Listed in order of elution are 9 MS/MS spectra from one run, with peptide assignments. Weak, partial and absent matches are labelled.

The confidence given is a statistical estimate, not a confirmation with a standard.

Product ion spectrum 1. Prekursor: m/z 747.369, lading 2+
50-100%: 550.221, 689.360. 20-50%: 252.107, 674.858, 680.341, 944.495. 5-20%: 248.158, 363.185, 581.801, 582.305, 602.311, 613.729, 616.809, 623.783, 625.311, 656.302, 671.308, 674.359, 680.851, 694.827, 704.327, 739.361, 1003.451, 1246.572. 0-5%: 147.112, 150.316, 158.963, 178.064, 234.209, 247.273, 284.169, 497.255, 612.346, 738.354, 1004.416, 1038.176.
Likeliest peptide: RYDDPEVQKDTK
P(correct): 85%
Mods: none; Elemental formula: C63H100N18O24; Organism: Rattus norvegicus
Fragment matches: {"550.221": "b4", "944.495": "y8", "248.158": "y2", "623.783": "b10^2", "602.311": "y5-17", "363.185": "y3", "738.354": "prec-18^2", "147.112": "y1"}

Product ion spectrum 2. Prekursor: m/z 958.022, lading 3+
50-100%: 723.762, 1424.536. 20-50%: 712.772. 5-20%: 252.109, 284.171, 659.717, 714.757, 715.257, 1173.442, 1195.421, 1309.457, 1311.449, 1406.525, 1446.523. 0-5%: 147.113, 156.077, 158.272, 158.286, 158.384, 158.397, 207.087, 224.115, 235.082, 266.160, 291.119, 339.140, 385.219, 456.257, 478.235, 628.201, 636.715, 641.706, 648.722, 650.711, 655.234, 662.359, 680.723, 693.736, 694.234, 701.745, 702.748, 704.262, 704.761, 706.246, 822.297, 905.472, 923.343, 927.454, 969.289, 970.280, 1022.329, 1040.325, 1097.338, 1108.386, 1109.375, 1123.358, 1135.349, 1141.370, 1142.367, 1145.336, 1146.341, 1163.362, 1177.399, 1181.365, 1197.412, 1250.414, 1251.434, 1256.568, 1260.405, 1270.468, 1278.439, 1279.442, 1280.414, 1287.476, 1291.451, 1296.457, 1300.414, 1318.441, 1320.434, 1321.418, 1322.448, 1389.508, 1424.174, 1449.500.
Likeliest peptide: no reliable match

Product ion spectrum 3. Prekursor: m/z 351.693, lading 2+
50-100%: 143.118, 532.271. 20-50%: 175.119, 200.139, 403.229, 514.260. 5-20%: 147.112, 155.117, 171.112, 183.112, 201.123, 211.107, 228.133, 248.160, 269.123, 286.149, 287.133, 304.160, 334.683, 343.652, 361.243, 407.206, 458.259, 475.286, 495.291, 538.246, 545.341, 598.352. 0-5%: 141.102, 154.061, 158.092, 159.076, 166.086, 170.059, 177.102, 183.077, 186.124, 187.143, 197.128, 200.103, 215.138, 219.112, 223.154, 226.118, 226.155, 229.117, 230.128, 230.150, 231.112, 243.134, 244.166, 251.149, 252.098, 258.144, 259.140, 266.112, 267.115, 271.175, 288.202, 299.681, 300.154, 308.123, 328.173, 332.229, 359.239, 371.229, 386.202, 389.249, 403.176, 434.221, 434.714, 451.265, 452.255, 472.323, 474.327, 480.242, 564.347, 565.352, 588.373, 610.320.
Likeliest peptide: no reliable match

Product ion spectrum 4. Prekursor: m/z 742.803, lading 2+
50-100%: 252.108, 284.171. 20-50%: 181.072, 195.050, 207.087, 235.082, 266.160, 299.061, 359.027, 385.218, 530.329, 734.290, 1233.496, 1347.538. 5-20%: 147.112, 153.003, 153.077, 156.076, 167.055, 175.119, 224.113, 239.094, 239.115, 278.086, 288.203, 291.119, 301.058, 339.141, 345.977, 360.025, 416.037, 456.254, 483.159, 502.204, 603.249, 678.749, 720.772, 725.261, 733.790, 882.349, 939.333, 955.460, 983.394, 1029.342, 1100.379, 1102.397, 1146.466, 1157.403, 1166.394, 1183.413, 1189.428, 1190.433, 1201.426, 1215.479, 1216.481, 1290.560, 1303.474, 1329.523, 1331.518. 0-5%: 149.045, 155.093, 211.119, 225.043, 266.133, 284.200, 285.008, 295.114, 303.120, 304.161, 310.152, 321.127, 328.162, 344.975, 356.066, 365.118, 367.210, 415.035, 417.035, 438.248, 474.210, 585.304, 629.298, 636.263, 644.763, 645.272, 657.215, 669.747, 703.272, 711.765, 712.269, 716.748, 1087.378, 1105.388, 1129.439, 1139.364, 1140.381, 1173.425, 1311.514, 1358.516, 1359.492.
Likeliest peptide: no reliable match

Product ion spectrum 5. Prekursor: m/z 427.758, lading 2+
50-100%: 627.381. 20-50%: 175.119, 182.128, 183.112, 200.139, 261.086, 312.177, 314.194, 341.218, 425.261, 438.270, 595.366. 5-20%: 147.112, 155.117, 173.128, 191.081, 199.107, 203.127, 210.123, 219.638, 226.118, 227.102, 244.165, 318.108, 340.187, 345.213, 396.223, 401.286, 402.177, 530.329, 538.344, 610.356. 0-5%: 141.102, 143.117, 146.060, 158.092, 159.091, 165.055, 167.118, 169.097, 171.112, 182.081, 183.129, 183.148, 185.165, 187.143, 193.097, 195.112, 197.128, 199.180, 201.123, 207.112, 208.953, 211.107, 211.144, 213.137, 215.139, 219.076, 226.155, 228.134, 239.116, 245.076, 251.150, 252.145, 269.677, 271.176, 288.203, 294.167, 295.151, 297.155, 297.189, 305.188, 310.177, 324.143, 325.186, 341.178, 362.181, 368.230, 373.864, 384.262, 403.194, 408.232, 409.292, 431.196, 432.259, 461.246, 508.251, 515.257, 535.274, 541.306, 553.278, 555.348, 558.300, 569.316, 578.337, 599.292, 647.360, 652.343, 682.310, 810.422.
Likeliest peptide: unidentified

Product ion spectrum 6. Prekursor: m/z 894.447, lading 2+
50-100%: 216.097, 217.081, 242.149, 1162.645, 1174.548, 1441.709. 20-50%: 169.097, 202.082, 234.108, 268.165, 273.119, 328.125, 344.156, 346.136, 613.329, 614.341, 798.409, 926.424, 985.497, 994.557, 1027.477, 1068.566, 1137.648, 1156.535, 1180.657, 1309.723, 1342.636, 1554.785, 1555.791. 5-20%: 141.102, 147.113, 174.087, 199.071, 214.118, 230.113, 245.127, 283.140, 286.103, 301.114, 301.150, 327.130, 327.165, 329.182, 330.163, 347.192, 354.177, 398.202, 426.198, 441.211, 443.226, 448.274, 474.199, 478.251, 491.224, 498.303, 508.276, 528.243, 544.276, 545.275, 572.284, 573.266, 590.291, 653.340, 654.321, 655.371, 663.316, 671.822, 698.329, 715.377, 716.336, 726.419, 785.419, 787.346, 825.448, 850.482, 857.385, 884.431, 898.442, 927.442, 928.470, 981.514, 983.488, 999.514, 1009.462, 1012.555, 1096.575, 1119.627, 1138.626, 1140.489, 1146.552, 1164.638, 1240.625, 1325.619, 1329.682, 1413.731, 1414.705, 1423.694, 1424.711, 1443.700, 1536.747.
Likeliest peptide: unknown

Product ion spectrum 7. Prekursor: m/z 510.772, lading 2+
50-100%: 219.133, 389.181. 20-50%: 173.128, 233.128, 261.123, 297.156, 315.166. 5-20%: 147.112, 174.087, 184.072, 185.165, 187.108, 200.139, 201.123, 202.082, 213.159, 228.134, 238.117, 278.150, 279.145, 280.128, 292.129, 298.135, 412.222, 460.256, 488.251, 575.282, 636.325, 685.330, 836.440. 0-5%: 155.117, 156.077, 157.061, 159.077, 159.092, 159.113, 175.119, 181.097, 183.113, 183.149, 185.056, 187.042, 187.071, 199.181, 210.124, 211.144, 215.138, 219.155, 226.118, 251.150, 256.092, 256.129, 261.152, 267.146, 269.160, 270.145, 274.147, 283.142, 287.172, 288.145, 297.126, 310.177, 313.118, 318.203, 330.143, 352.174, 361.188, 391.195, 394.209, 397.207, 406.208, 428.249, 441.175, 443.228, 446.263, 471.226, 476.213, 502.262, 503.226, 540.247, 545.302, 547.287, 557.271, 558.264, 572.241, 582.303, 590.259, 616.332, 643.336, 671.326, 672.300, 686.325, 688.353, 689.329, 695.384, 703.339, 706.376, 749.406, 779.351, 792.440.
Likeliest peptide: GEKPYLGEK
P(correct): 55%
Fragment matches: {"315.166": "b3", "297.156": "b3-18", "575.282": "b5", "412.222": "b4", "147.112": "y1", "557.271": "b5-18", "428.249": "y4-18", "706.376": "y6", "394.209": "b4-18", "287.172": "a3", "159.077": "a2", "187.071": "b2", "288.145": "b5^2", "446.263": "y4", "502.262": "prec-17^2", "547.287": "a5"}

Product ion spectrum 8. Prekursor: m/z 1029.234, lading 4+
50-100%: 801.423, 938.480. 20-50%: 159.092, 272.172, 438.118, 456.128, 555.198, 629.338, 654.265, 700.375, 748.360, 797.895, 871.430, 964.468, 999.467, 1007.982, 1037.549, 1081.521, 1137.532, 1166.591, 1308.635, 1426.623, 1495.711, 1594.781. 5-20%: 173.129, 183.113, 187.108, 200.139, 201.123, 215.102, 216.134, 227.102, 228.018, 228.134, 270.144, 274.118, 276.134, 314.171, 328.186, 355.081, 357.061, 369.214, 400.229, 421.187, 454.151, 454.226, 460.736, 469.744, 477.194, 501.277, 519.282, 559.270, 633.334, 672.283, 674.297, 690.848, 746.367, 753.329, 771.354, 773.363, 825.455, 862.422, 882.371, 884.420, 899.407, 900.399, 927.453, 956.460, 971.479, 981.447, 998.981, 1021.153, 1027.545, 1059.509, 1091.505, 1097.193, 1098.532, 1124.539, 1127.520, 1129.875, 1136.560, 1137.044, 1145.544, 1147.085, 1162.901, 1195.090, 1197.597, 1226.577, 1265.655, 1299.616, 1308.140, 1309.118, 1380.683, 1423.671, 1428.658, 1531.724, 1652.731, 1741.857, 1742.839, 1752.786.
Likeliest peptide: no peptide assigned

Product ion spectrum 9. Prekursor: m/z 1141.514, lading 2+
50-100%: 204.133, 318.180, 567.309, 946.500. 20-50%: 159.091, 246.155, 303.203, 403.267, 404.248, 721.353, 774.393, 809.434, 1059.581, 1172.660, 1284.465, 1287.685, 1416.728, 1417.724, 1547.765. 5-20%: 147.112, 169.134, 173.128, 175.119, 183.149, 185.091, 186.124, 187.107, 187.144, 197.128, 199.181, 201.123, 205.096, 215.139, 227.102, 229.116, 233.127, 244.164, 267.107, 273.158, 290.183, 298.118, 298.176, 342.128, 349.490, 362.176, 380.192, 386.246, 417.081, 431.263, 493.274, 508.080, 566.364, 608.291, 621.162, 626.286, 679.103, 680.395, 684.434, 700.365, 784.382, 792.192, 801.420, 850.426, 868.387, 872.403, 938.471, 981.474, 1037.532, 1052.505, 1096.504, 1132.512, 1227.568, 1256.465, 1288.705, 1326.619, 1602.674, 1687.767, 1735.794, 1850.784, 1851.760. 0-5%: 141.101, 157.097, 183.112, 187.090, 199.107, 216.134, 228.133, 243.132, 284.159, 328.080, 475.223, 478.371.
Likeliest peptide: unknown

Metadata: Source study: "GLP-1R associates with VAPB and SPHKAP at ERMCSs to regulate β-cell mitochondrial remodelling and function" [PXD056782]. Source organism: Rattus norvegicus. The study asks how the activated GLP-1 receptor in pancreatic beta cells links to mitochondrial remodelling. Anti-FLAG co-immunoprecipitates from rat INS-1 832/3 cells stably expressing SNAP/FLAG-tagged human GLP-1R were analysed by label-free LC-MS/MS to define receptor interactors under vehicle versus brief agonist stimulation. The sample: material: beta cell line (insulinoma cells); extract: anti-FLAG co-immunoprecipitate, on-bead tryptic digest. The protease used was trypsin. Acquired on Q Exactive with HCD.